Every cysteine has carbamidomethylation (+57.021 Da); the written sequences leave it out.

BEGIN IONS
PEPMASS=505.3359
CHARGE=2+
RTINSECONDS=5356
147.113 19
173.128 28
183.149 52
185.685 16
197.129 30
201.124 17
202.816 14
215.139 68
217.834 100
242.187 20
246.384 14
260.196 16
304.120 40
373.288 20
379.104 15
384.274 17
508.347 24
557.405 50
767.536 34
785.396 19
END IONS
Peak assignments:
| m/z | ion |
|---|---|
| 147.113 | y1 |
| 215.139 | a2 |
| 242.187 | y2-H2O |
| 260.196 | y2 |
| 373.288 | y3 |
| 384.274 | y7++ |
| 508.347 | int. PIAIL |
| 557.405 | y5 |
| 767.536 | y7 |
Proposed peptide: EIPIAILLK
Conf.: 0.99
Modifications: none
Formula: C49H88N10O12
Calculated mass: 1008.6583 Da
Precursor error: -1.1 ppm
Cleavages seen: 5 of 8
Species: Bos taurus
Precursor neutral mass: 1008.657 Da

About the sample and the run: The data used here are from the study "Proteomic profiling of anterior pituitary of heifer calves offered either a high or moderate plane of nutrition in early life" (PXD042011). Sample organism: Bos taurus. The sample: material: anterior pituitary; time: 21 weeks of age. Peptides were produced with trypsin as the protease. Fragment spectra were generated by HCD and measured on Q Exactive HF.